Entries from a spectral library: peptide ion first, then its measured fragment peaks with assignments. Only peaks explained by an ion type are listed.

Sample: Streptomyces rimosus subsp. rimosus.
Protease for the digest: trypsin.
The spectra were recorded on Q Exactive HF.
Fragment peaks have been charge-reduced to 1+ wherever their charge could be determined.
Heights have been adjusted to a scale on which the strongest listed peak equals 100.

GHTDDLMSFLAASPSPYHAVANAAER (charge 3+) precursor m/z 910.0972
195.088 : 49 [b(2)+]
261.161 : 6 [FL internal]
296.137 : 11 [b(3)+]
508.181 : 5 [b(5)-H2O+]
526.191 : 9 [b(5)+]
560.281 : 6 [y(5)+]
621.263 : 6 [b(6)-H2O+]
631.318 : 18 [y(6)+]
639.276 : 12 [b(6)+]
730.387 : 22 [y(7)+]
770.314 : 8 [b(7)+]
801.425 : 37 [y(8)+]
839.332 : 7 [b(8)-H2O+]
857.352 : 8 [b(8)+]
938.485 : 40 [y(9)+]
986.407 : 6 [b(9)-H2O+]
1117.503 : 13 [b(10)+]
1188.543 : 10 [b(11)+]
1198.602 : 52 [y(11)+]
1259.584 : 11 [b(12)+]
1285.645 : 13 [y(12)+]
1382.686 : 100 [y(13)+]
1469.713 : 33 [y(14)+]
1540.759 : 29 [y(15)+]
1611.791 : 30 [y(16)+]
1871.955 : 6 [y(18)+]
1958.977 : 13 [y(19)+]
2090.019 : 14 [y(20)+]
2433.180 : 7 [y(23)+]
2534.199 : 13 [y(24)+]
Chance of being right: 99%